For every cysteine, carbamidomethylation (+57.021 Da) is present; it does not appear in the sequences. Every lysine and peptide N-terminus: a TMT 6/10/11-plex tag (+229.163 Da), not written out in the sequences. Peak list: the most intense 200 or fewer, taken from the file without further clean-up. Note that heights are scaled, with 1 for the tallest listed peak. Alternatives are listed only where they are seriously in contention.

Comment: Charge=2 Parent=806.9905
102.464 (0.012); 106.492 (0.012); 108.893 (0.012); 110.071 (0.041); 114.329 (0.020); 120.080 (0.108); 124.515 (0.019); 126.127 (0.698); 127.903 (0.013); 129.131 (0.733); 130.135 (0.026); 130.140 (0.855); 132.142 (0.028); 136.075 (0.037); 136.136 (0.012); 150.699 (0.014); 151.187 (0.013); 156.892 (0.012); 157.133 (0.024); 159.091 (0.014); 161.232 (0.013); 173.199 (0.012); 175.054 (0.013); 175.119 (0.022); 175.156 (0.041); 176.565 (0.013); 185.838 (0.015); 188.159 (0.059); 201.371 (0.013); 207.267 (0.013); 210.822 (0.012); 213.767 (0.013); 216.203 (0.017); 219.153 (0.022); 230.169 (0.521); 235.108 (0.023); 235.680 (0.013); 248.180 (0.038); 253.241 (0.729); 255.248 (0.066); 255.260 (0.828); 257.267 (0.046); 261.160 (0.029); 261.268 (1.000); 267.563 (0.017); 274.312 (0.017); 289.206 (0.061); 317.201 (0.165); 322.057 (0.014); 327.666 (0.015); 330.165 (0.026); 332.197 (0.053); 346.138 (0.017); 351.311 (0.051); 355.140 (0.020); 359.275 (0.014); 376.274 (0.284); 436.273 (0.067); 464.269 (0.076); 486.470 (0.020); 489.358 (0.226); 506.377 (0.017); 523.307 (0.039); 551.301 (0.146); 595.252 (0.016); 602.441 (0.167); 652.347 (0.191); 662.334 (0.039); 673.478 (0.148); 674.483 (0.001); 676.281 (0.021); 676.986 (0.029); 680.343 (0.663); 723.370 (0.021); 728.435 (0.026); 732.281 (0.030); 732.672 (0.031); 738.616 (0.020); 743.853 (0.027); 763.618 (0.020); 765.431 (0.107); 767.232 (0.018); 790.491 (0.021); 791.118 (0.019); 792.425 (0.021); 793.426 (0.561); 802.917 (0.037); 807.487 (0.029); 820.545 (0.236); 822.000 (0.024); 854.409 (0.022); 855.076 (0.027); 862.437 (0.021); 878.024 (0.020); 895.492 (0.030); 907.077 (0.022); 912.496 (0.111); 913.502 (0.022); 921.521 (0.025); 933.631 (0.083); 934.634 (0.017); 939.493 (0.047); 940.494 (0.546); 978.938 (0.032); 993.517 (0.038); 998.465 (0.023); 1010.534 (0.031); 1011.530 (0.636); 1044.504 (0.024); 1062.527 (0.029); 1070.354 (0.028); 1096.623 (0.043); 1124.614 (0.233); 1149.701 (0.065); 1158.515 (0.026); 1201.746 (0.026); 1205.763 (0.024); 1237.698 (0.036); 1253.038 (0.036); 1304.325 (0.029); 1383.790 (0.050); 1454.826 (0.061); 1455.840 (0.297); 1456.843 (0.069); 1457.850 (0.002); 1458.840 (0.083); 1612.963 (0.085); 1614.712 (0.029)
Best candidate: SFSELFALIK, probability 99%
Modifications: only the fixed ones; Explained intensity: 62%; Cleavages seen: 9 of 9; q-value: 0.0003; Protein's organism: Mytilus galloprovincialis; Order not shown by the fragments: none
Fragment ions: y1 376.27, y2 489.36, y3 602.44, y4 673.48, y5 820.55, y6 933.63, y8 1149.70, b1 317.20, b2 464.27, b3 551.30, b4 680.34, b5 793.43, b6 940.49, b7 1011.53, b8 1124.61, b9 1237.70, b4-H2O 662.33, b7-H2O 993.52, a1 289.21, a2 436.27, a3 523.31, a4 652.35, a5 765.43, a6 912.50, a8 1096.62, prec 1612.96, internal-FS 235.11, internal-LF 261.16, internal-SEL 330.17, internal-LFA 332.20, imm F 120.08, intact tag 230.17, reporter 126.13, reporter 129.13, reporter 130.14, reporter 130.14, y4 isotope 674.48, a6 isotope 913.50, y6 isotope 934.63

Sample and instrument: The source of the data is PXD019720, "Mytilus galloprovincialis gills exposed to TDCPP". Organism(s): Mytilus galloprovincialis. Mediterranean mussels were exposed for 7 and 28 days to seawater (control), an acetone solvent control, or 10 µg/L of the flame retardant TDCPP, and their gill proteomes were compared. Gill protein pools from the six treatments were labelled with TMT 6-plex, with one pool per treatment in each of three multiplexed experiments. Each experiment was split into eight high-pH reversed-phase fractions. Conditions of this sample: run type: fraction series; material: gills; mixed conditions: control, solvent control (acetone) and TDCPP 10 µg/L at 7 and 28 days; extract: high pH reversed-phase peptide fraction; fraction: fraction 8. The digest was prepared with trypsin. Acquired on LTQ Orbitrap Elite.